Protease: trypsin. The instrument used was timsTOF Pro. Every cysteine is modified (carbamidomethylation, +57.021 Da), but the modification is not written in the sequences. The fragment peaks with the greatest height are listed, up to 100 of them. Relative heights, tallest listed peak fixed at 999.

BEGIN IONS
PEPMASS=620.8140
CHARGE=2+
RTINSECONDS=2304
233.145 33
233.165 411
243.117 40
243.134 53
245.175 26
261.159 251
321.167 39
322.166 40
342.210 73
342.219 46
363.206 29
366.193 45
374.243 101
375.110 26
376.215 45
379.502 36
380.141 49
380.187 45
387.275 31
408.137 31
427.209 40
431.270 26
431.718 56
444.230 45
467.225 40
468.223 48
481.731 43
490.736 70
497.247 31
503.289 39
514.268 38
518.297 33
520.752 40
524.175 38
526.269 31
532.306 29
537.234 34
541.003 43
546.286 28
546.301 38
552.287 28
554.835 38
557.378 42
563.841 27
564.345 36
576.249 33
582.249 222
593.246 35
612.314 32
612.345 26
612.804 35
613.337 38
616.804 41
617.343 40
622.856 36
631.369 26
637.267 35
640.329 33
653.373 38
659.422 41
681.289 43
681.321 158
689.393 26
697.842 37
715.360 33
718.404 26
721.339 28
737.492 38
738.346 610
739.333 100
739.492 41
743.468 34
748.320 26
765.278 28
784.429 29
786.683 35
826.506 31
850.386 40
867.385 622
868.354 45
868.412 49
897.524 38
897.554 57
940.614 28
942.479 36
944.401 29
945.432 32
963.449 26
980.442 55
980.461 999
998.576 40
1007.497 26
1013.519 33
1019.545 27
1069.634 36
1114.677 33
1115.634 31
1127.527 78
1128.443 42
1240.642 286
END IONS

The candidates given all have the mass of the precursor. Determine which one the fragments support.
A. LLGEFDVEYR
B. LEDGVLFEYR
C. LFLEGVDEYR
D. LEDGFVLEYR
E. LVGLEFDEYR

Select C (LFLEGVDEYR). How many b and y ions does each candidate match? 3 for A, 3 for B, 11 for C, 3 for D and 3 for E.

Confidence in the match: 0.99
Assigned peaks:
| m/z | ion |
|---|---|
| 233.165 | a2 |
| 243.134 | LE internal |
| 261.159 | b2 |
| 374.243 | b3 |
| 408.137 | DEY internal |
| 467.225 | y3 |
| 481.731 | y8-H2O++ |
| 490.736 | y8++ |
| 503.289 | b4 |
| 582.249 | y4 |
| 681.321 | y5 |
| 738.346 | y6 |
| 867.385 | y7 |
| 963.449 | y8-NH3 |
| 980.461 | y8 |
| 1127.527 | y9 |